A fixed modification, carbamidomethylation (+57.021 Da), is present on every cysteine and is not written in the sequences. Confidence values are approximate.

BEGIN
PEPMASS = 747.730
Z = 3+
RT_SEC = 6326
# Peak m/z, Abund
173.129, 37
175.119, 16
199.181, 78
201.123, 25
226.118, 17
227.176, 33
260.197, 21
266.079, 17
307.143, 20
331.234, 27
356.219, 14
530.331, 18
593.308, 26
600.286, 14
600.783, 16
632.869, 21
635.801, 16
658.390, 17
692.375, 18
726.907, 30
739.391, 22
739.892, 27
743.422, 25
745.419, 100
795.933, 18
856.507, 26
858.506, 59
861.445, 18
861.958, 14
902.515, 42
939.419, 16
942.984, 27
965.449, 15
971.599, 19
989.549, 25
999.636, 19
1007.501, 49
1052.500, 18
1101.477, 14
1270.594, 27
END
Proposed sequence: SISQYKEEYAALISQAQAIK
How sure: 99%
PTMs: none
Molecular formula: C100H161N25O33
Calculated mass: 2240.1689 Da
Share of listed intensity explained: 37%
Cleavages seen: 10 of 19
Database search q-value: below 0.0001
Organism: Nematostella vectensis
Precursor neutral mass: 2240.168 Da
Peak identities: y(2) at 260.20; y(3) at 331.23; y(5) at 530.33; y(6) at 658.39; y(7) at 745.42; y(8) at 858.51; b(2) at 201.12; b(8) at 965.45; b(10)^2 at 600.29; b(11) at 1270.59; b(11)^2 at 635.80; a(2) at 173.13; b(10)^2 13C at 600.78

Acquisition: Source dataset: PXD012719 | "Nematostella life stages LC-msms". Organism of origin: Nematostella vectensis. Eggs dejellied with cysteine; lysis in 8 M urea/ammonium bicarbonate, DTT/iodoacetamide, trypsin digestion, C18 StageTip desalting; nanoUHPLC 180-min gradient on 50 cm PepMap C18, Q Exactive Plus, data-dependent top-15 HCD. The peptides come from proteins digested with trypsin. Fragmentation mode: HCD.